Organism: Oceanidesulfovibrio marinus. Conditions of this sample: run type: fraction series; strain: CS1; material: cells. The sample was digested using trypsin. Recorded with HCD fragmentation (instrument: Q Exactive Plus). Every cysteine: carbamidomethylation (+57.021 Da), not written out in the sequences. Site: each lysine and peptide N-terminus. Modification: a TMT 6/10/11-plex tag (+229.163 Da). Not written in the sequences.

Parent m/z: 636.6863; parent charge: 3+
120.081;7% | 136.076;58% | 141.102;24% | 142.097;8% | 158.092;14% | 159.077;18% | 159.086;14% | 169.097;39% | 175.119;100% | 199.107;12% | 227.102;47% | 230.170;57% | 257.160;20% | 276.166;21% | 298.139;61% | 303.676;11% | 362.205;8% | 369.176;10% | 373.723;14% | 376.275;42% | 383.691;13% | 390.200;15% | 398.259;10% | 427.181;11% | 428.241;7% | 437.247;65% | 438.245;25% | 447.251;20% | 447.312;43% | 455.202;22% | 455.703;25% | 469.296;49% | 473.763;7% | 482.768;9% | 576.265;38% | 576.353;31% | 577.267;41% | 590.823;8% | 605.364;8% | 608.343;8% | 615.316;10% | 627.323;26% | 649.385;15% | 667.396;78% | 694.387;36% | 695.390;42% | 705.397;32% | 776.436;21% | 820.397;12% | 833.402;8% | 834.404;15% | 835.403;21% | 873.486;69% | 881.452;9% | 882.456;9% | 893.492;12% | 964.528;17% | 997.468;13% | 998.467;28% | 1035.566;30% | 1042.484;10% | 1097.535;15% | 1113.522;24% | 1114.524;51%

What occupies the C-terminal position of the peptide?
K, that is, lysine.

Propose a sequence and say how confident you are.
- PAAPTPEAAPAEEAK (99%)

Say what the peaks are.
667.396 is b5+ | 873.486 is y6+ | 437.247 is y6++ | 298.139 is internal PEA | 230.170 is tag ion | 469.296 is b3+ | 447.312 is y2+ | 376.275 is y1+ | 705.397 is y4+ | 576.353 is y3+ | 1035.566 is b9+ | 776.436 is y5+ | 964.528 is b8+ | 649.385 is b5-H2O+ | 893.492 is b7+ | 427.181 is internal PAEE | 398.259 is b2+ | 369.176 is internal PEAA | 428.241 is y6-H2O++

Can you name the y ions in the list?
y1, y2, y3, y4, y5 and y6.

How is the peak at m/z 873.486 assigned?
m/z 873.486 is assigned as y6+, that is, the last 6 residues (PAEEAK), charge 1+.